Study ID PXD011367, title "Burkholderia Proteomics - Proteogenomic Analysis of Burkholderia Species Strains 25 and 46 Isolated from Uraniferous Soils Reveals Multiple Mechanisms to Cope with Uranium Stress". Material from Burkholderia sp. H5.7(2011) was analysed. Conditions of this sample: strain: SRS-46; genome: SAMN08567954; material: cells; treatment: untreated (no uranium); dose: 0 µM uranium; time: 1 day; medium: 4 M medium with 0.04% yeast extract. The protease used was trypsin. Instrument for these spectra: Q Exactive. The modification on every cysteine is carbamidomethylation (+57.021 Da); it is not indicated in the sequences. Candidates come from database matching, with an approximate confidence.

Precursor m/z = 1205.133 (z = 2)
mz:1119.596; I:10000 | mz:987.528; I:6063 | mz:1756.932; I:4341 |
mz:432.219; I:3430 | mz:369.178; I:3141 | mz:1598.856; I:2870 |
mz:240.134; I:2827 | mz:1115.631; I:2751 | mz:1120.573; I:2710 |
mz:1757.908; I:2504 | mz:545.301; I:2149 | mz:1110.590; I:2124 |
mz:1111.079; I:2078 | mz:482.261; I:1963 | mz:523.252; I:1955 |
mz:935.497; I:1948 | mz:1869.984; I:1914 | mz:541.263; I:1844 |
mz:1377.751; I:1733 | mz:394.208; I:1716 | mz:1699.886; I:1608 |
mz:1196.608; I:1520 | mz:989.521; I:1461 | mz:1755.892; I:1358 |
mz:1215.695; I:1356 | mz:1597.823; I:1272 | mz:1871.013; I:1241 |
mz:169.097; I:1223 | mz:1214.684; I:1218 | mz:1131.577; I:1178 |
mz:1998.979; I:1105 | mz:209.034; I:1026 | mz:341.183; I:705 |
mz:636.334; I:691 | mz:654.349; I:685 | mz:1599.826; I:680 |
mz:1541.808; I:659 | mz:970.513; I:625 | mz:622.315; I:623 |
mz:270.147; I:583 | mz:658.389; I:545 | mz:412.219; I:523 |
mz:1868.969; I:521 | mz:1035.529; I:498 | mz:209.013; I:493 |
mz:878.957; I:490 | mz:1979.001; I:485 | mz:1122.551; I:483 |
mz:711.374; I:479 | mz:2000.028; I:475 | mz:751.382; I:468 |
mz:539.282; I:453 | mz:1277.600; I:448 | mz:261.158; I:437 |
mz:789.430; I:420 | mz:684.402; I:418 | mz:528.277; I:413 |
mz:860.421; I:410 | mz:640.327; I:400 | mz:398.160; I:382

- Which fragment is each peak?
  169.097 (int(AP)) | 240.134 (int(APA)) | 261.158 (y2) | 270.147 (b3) | 341.183 (b4) | 369.178 (int(PAAE)) | 394.208 (b5-H2O) | 412.219 (b5) | 432.219 (y4) | 482.261 (int(PAAEL)) | 523.252 (b6-H2O) | 528.277 (y5-NH3) | 539.282 (int(PAAELG)) | 541.263 (b6) | 545.301 (y5) | 636.334 (b7-H2O) | 654.349 (b7) | 658.389 (y6) | 711.374 (b8) | 751.382 (b15-H2O++) | 789.430 (y7) | 970.513 (y9-NH3) | 987.528 (y9) | 989.521 (b19++) | 1110.590 (y21-NH3++) | 1115.631 (y10) | 1196.608 (parent-NH3++) | 1214.684 (y11) | 1215.695 (y11 iso1) | 1377.751 (y12) | 1597.823 (y14) | 1755.892 (y16) | 1868.969 (y17)

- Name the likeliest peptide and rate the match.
  TAPAAELGTGYYVKPTMLLGNNK (prob. 99%)

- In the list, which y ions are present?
  y2, y4, y5, y6, y7, y9, y10, y11, y12, y14, y16 and y17.

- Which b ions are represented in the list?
  b3, b4, b5, b6, b7, b8 and b19.